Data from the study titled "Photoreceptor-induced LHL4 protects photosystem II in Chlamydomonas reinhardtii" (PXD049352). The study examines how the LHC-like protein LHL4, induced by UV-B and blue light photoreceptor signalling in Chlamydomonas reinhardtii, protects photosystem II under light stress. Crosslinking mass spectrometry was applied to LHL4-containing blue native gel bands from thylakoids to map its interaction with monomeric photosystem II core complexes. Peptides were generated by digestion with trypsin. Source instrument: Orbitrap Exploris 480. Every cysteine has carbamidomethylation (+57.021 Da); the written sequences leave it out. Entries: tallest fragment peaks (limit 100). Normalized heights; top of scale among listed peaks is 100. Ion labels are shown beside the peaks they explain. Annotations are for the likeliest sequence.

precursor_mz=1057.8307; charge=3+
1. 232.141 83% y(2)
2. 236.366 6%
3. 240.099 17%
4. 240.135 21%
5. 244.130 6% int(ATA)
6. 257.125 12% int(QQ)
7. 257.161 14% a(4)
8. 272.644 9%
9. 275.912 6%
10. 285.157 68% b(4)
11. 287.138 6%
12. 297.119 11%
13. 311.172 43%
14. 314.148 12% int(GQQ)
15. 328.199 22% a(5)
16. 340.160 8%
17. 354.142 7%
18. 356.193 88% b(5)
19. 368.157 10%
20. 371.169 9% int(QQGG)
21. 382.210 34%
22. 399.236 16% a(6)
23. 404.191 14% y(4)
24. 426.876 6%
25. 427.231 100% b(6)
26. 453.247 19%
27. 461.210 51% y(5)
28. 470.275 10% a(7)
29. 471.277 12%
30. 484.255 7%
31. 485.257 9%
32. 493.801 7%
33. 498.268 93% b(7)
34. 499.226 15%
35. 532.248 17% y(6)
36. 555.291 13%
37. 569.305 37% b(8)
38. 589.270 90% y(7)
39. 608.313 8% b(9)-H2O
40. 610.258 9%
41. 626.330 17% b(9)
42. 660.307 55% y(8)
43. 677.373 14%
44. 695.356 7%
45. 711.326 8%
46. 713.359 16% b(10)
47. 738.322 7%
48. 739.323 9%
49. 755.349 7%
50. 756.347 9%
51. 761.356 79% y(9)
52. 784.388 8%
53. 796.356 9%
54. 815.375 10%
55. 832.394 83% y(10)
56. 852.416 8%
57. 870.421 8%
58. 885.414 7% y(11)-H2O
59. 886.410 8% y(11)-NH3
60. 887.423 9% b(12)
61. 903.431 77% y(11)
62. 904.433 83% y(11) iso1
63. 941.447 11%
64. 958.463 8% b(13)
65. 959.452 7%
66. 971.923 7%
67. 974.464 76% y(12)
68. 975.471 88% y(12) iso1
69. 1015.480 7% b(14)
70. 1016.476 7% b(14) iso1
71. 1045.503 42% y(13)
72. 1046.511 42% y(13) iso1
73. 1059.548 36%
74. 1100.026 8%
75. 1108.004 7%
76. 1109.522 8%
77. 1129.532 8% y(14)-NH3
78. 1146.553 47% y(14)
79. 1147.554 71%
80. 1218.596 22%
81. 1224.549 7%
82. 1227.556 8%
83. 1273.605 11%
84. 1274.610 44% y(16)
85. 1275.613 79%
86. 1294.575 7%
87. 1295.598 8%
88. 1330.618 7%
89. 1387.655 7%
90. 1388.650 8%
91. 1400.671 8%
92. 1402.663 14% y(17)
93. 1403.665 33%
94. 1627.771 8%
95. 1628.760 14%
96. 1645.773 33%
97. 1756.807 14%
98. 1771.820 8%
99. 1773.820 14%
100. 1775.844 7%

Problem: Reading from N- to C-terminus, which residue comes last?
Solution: The residue is arginine (R).

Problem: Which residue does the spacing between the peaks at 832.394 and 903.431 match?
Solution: The observed gap, 71.037, agrees with the residue mass of alanine (A), 71.037.

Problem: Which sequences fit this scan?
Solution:
1. AAAAAAAAGSSSAGQQQQGGQQGATAAAATAGAGGDGR 99%

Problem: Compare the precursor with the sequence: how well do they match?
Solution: Taking 1057.8301 as the calculated m/z, the error equals +0.6 ppm.